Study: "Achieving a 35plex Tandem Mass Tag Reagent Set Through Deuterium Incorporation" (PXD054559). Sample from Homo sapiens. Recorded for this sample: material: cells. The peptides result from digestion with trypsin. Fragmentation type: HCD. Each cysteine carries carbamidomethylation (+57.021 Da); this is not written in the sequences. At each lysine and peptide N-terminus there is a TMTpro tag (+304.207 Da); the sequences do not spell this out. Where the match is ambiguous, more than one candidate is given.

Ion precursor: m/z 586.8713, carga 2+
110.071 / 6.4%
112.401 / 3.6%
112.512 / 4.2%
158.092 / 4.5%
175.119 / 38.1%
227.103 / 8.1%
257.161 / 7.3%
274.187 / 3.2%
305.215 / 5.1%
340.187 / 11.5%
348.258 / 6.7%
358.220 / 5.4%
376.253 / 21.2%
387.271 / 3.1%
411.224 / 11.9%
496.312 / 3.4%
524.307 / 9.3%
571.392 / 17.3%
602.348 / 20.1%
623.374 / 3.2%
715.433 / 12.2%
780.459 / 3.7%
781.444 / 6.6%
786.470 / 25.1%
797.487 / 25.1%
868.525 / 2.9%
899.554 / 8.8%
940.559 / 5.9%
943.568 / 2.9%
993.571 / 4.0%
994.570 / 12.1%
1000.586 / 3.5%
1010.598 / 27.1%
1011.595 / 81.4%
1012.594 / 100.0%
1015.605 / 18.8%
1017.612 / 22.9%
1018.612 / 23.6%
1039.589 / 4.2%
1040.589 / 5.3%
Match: APELALVR
Certainty: 99%
Also possible: nothing close
Molecular formula: C47[13C]7H94N12[15N]2O14
Matched intensity: 40%
Bond coverage: 6 of 7
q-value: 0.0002
Protein match: 1-phosphatidylinositol 4,5-bisphosphate phosphodiesterase delta-3 (PLCD3, Q8N3E9)
Location: 726-733
Organism: Homo sapiens
Peak identities: {"y1-NH3": 158.092, "y1": 175.119, "y2-NH3": 257.161, "y2": 274.187, "whole tag": 305.215, "internal PEL": 340.187, "a1": 348.258, "b1": 376.253, "y3": 387.271, "internal PELA": 411.224, "internal PELAL": 524.307, "y5": 571.392, "b3": 602.348, "internal PELALV": 623.374, "b4": 715.433, "y7-NH3": 780.459, "b5": 786.470, "y7": 797.487, "b6": 899.554}